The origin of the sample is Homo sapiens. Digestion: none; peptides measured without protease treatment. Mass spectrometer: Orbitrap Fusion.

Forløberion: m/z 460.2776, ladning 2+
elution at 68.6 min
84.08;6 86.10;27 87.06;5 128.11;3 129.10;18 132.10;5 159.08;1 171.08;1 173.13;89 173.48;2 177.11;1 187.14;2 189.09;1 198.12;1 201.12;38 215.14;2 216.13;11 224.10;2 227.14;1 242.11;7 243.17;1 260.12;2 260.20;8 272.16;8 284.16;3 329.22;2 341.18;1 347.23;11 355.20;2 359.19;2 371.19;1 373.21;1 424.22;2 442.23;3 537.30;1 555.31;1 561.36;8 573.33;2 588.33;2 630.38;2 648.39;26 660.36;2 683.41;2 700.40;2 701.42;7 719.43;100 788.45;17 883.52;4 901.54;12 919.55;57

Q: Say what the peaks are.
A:
immonium K-17: 84.08
immonium L/I: 86.10
y1: 132.10
internal AS: 159.08
internal ST-18: 171.08
a2: 173.13
internal TL-28: 187.14
internal ST: 189.09
internal SK-18: 198.12
b2: 201.12
internal TL: 215.14
internal SK: 216.13
internal AST-18: 242.11
y2-17: 243.17
internal AST: 260.12
y2: 260.20
b3: 272.16
y3-18: 329.22
b4-18: 341.18
y3: 347.23
b4: 359.19
internal LAST: 373.21
b5-18: 442.23
b6-18: 555.31
y5: 561.36
b6: 573.33
y6-18: 630.38
y6: 648.39
b7: 660.36
y7-18: 701.42
y7: 719.43
b8: 788.45
precursor: 919.55

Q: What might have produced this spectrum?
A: SLASTLSKL 0.99

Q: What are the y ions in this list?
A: y1, y2, y3, y5, y6 and y7.

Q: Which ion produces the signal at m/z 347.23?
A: m/z 347.23 is assigned as y3, that is, the last 3 residues (SKL), charge 1+.

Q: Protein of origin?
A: G patch domain-containing protein 8 (GPATCH8, Q9UKJ3), residues 369 to 377.

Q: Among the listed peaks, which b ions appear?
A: b2, b3, b4, b6, b7 and b8.